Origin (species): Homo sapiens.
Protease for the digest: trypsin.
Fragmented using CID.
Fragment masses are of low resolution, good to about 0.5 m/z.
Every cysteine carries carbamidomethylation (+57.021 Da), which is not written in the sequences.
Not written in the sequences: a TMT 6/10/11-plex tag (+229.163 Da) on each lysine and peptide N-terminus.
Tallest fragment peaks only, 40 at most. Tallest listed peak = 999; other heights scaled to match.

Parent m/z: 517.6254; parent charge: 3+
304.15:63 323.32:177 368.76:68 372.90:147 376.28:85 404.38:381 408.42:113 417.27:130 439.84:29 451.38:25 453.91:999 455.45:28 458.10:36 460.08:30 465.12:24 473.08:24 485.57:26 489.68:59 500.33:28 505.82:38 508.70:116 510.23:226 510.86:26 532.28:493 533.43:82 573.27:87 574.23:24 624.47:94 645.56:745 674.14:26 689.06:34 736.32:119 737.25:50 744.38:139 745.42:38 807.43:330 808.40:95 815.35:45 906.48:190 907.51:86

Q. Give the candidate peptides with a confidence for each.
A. {"TELYAVIDIER": "99%"}

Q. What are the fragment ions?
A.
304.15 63 y2+
323.32 177 y5++
368.76 68 ?
372.90 147 y6++
376.28 85 ?
404.38 381 b5++
408.42 113 y7++
417.27 130 y3+
439.84 29 ?
451.38 25 ?
453.91 999 b6++
455.45 28 ?
458.10 36 ?
460.08 30 ?
465.12 24 ?
473.08 24 ?
485.57 26 ?
489.68 59 y8++
500.33 28 ?
505.82 38 ?
508.70 116 ?
510.23 226 b7++
510.86 26 ?
532.28 493 y4+
533.43 82 y4+ 13C
573.27 87 b3+
574.23 24 b3+ 13C
624.47 94 b9++
645.56 745 ?
674.14 26 ?
689.06 34 b10++
736.32 119 b4+
737.25 50 b4+ 13C
744.38 139 y6+
745.42 38 y6+ 13C
807.43 330 b5+
808.40 95 b5+ 13C
815.35 45 y7+
906.48 190 b6+
907.51 86 b6+ 13C

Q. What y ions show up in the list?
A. y2, y3, y4, y5, y6, y7 and y8.

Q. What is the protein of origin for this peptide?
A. Fibroblast growth factor receptor substrate 2 (FRS2, Q8WU20), residues 468 to 478.